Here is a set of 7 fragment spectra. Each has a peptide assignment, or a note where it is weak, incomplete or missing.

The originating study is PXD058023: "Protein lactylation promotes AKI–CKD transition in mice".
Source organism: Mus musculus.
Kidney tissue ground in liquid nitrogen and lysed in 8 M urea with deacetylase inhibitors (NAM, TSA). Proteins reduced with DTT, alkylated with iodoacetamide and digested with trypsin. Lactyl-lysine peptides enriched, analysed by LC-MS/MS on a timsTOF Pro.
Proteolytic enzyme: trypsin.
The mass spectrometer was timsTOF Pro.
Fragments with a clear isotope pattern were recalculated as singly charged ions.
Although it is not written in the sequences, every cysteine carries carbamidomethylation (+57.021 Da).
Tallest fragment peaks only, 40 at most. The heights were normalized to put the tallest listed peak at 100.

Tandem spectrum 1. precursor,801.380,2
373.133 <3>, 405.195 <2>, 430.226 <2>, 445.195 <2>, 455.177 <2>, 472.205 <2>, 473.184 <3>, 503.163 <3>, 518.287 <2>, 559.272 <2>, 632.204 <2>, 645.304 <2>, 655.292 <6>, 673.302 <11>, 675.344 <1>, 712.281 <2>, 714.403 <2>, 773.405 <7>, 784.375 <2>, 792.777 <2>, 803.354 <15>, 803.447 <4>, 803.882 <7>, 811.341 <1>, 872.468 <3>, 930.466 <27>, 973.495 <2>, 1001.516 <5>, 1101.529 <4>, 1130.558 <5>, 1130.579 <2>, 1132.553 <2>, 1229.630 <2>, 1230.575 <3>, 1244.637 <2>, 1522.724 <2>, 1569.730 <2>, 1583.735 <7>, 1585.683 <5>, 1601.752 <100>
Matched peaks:
m/z 373.133: b3
m/z 430.226: y4
m/z 455.177: b4-NH3
m/z 472.205: b4
m/z 559.272: y5
m/z 712.281: b6-H2O
m/z 773.405: y6
m/z 811.341: b7-H2O
m/z 872.468: y7
m/z 1001.516: y8
m/z 1130.558: y9
m/z 1229.630: y10
m/z 1601.752: prec
ID: ENEVEEVK(+86.04)EEGPK, possible, 40%

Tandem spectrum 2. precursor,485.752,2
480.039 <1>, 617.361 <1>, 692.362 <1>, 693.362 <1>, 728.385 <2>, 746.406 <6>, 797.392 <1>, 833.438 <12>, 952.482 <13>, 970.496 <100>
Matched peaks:
m/z 617.361: y4
m/z 728.385: y5-H2O
m/z 746.406: y5
m/z 833.438: y6
m/z 970.496: prec
ID: HSELK(+86.04)DR, probable, 85%

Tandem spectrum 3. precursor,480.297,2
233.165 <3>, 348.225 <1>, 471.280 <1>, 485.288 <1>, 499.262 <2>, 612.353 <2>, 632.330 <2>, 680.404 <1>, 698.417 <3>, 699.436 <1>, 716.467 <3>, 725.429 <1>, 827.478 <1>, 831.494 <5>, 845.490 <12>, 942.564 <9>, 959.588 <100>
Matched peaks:
m/z 699.436: y5-NH3
m/z 716.467: y5
m/z 831.494: y6
m/z 959.588: prec
ID: KDK(+86.04)TLLR, unlikely, 35%

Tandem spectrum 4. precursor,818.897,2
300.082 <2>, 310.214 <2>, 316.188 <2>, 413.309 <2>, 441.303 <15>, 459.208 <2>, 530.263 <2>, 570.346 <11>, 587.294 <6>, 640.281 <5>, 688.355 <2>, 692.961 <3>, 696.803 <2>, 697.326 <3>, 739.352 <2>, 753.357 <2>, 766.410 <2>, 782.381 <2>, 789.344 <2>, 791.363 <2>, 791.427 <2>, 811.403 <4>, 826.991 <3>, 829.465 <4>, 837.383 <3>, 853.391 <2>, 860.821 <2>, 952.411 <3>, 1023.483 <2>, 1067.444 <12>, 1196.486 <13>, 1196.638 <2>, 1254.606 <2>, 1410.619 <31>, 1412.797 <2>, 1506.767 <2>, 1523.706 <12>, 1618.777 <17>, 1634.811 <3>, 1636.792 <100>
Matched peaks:
m/z 413.309: a3
m/z 441.303: b3
m/z 459.208: internal K(+86.04)ED
m/z 530.263: y4
m/z 570.346: b4
m/z 587.294: y5
m/z 696.803: y11-H2O²⁺
m/z 753.357: y12-H2O²⁺
m/z 782.381: b6-H2O
m/z 837.383: y7
m/z 952.411: y8
m/z 1067.444: y9
m/z 1196.486: y10
m/z 1254.606: b10
m/z 1410.619: y11
m/z 1523.706: y12
m/z 1636.792: prec
ID: LLK(+86.04)EDDSYGFHLN, probable, 90%

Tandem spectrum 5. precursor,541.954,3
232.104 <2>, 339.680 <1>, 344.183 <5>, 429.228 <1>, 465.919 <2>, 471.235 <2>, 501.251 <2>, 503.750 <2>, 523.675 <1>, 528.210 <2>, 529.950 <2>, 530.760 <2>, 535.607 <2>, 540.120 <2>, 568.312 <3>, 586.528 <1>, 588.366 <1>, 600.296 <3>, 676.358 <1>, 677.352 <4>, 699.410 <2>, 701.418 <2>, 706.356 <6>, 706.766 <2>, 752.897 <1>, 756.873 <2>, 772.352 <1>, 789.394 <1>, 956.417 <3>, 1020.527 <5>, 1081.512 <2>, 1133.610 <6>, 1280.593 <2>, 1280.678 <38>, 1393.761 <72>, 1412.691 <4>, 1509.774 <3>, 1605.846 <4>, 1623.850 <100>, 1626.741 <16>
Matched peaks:
m/z 344.183: b3
m/z 600.296: b9²⁺
m/z 677.352: y5
m/z 752.897: y11-H2O²⁺
m/z 1020.527: y7
m/z 1133.610: y8
m/z 1280.678: y9
m/z 1393.761: y10
m/z 1623.850: prec
ID: TELFLK(+86.04)EHDHLR, probable, 85%

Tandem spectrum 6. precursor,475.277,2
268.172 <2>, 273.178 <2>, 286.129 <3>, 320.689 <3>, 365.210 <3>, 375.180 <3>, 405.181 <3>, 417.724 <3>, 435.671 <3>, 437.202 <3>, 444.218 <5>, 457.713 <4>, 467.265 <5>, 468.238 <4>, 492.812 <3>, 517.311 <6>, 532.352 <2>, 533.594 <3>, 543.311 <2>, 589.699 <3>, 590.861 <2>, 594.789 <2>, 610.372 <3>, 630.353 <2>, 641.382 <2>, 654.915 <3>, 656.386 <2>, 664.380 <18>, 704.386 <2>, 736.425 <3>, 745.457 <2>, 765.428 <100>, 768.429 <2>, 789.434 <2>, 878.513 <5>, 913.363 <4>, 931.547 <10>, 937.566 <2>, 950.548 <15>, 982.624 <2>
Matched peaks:
m/z 517.311: y3
m/z 630.353: b5-NH3
m/z 664.380: y4
m/z 765.428: y5
m/z 878.513: y6
ID: AITFK(+86.04)QR, probable, 90%

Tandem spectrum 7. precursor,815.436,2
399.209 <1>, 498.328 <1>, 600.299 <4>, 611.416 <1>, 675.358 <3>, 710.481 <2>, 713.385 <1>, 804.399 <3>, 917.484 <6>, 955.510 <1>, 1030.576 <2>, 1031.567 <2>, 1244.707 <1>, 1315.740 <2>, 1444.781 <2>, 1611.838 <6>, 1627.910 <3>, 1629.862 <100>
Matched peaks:
m/z 399.209: y3
m/z 600.299: b5
m/z 675.358: y5
m/z 713.385: b6
m/z 804.399: y6
m/z 917.484: y7
m/z 955.510: b8
m/z 1030.576: y8
m/z 1244.707: y9
m/z 1315.740: y10
m/z 1444.781: y11
m/z 1629.862: prec
ID: NAEAK(+86.04)ILEYISHR, probable, 90%